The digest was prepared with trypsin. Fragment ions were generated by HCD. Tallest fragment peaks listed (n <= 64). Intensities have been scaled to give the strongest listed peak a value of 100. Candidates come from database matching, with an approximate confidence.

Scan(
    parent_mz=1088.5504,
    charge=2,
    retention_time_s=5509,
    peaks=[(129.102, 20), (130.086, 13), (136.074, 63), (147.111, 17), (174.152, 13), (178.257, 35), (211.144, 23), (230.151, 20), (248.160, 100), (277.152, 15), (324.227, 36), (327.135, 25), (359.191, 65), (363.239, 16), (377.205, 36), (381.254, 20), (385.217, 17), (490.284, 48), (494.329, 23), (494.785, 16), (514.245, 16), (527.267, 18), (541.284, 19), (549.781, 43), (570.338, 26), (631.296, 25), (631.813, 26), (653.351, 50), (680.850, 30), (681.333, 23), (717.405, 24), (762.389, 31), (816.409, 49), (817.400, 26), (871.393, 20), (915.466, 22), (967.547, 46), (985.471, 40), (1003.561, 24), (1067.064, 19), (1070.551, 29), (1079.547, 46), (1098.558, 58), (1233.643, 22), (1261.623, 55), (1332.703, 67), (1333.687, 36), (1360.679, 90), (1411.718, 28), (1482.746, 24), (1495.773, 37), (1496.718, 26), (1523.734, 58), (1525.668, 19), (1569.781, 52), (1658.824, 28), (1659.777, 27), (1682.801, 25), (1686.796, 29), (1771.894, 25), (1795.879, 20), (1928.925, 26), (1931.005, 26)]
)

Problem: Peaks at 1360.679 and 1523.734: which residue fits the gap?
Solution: The two peaks differ by 163.055; this matches tyrosine (Y), residue mass 163.063.

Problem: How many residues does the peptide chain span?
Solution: 18 residues in total.

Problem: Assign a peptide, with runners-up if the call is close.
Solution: LRDEVSGNNLYVYYIETK, 99%

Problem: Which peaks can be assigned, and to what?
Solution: 129.102 = y1-H2O; 130.086 = y1-NH3; 136.074 = imm Y; 147.111 = y1; 230.151 = y2-H2O; 248.160 = y2; 277.152 = internal LY; 327.135 = internal YY; 359.191 = y3-H2O; 377.205 = y3; 385.217 = b3; 490.284 = y4; 549.781 = b10(2+); 653.351 = y5; 680.850 = b12(2+); 762.389 = b13(2+); 816.409 = y6; 915.466 = y7; 985.471 = b9; 1070.551 = a10; 1079.547 = p-H2O(2+); 1098.558 = b10; 1261.623 = b11; 1360.679 = b12; 1523.734 = b13; 1686.796 = b14; 1928.925 = b16

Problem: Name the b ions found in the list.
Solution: b3, b9, b10, b11, b12, b13, b14 and b16.

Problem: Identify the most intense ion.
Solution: mz=248.160; ion=y2; description=the last 2 residues (TK), charge 1+

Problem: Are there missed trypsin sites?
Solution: 1, located after R2.

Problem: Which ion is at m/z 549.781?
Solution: The peak at m/z 549.781 belongs to b10(2+), i.e. the first 10 residues (LRDEVSGNNL), charge 2+.